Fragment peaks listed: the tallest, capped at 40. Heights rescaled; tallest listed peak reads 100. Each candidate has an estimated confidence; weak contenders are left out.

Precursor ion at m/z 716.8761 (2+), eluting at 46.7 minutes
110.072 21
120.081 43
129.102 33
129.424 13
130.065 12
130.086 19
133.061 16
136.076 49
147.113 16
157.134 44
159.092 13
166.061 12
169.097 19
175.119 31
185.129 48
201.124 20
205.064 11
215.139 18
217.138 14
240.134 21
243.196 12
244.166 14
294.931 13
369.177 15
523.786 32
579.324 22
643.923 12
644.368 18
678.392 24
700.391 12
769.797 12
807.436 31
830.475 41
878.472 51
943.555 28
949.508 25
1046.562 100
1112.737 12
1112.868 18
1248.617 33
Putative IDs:
1. ALSDPAAEVAVYAR [confident, 99%]
Error: +1.3 ppm | Backbone bonds with an ion: 8 of 13 | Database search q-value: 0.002 | Protein match: ESX-5 secretion-associated protein EspG5 (espG5, O53943) | Position in protein: 215-228 | Order not shown by the fragments: A1-L2, S3-D4, A10-A13
Ion assignments:
- y10, 1046.562
- y8, 878.472
- immonium Y, 136.076
- b2, 185.129
- a2, 157.134
- y12, 1248.617
- y10^2, 523.786
- y7, 807.436
- y1, 175.119
- y9, 949.508
- y6, 678.392
- y5, 579.324
- PAA internal, 240.134
- LS internal, 201.124
- PA internal, 169.097
- b4-H2O, 369.177
- a3, 244.166

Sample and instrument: Organisms in this study: Homo sapiens and Mycobacterium tuberculosis H37Rv. Digestion: trypsin. The data come from Q Exactive HF-X.